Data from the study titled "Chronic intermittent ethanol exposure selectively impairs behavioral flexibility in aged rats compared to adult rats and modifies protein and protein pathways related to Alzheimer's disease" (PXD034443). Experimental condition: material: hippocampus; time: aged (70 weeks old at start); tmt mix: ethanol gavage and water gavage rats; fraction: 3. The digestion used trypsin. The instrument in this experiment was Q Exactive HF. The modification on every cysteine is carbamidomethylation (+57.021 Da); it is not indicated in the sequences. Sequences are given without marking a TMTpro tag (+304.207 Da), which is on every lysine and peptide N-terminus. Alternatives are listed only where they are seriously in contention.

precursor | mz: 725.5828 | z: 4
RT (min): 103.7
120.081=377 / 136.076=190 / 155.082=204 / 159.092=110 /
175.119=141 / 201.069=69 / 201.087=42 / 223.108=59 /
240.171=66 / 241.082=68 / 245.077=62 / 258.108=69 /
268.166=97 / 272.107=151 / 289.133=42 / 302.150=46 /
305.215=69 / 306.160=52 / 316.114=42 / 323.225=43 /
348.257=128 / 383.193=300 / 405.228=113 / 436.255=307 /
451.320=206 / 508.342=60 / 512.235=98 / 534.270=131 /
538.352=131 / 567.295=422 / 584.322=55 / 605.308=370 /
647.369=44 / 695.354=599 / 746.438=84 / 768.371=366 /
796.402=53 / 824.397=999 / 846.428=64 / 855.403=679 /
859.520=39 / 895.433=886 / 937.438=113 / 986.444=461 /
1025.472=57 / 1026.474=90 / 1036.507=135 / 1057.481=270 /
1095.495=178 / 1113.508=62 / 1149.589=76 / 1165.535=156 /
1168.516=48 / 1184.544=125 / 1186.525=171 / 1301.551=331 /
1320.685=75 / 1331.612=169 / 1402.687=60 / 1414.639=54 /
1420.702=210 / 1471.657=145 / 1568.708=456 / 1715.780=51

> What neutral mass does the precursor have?
That works out to 2898.302 Da: (m/z − 1.00728) × 4.

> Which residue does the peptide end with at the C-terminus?
R, arginine.

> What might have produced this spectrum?
1. MMQEAMSAFPGIDEAMSYAEVMR (firm)

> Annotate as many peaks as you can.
{"824.397": "b4+", "895.433": "b5+", "855.403": "y7+", "695.354": "b3+", "986.444": "y8+", "1568.708": "y14+", "567.295": "b2+", "120.081": "imm F", "605.308": "y5+", "768.371": "y6+", "1301.551": "y11+", "436.255": "b1+", "383.193": "PGID internal", "1057.481": "y9+", "155.082": "PG internal", "136.076": "imm Y", "1095.495": "b7-H2O+", "1186.525": "y10+", "1331.612": "b9+", "1471.657": "y13+", "175.119": "y1+", "534.270": "y4+", "1184.544": "b8+", "405.228": "y3+", "512.235": "PGIDE internal", "268.166": "PGI internal", "1026.474": "b6+", "305.215": "cleaved tag", "258.108": "QE internal", "1113.508": "b7+", "245.077": "DE internal", "1414.639": "y12+", "796.402": "a4+", "306.160": "y2+", "1715.780": "y15+", "1168.516": "y10-H2O+", "302.150": "FPG internal", "289.133": "y2-NH3+", "316.114": "DEA internal", "201.087": "EA internal"}

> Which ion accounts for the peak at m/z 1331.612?
It is b9+ at m/z 1331.612: the first 9 residues (MMQEAMSAF), charge 1+.

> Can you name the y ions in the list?
y1, y2, y3, y4, y5, y6, y7, y8, y9, y10, y11, y12, y13, y14 and y15.